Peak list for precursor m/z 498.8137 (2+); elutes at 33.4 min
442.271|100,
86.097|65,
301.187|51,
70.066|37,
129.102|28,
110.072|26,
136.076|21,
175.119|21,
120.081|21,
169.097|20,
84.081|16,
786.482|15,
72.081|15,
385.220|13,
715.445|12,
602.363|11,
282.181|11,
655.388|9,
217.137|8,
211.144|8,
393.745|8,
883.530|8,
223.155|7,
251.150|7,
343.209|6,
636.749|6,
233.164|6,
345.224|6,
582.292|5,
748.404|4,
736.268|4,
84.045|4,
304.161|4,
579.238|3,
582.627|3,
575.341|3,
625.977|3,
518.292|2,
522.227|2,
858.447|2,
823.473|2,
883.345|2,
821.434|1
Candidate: IPALKEGLR
Estimated probability: 99%
Elemental formula: C45H81N13O12
Monoisotopic mass: 995.6128 Da
Error: +0.1 ppm
Cleavages seen: 6 of 8
Protein: Kinesin-like protein KIF2C (Kif2c, Q922S8)
Position in protein: 97-105
Taxon: Mus musculus
Neutral mass: 995.613 Da
Labelled peaks:
70.07 → immonium P
84.05 → immonium E-H2O
84.08 → immonium K-NH3
86.10 → immonium L/I
169.10 → PA internal
175.12 → y1+
211.14 → b2+
282.18 → b3+
345.22 → y3+
393.75 → y7++
442.27 → y8++
602.36 → y5+
715.45 → y6+
786.48 → y7+
883.53 → y8+

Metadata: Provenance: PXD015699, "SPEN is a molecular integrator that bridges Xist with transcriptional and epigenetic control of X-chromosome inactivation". Sampled organism(s): Mus musculus. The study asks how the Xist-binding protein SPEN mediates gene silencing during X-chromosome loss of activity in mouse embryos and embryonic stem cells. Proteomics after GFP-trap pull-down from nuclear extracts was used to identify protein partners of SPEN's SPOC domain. Sample conditions: material: nuclear extract; extract: GFP-trap immunoprecipitate. Proteolysis was carried out with trypsin. Setup: Q Exactive HF-X, HCD.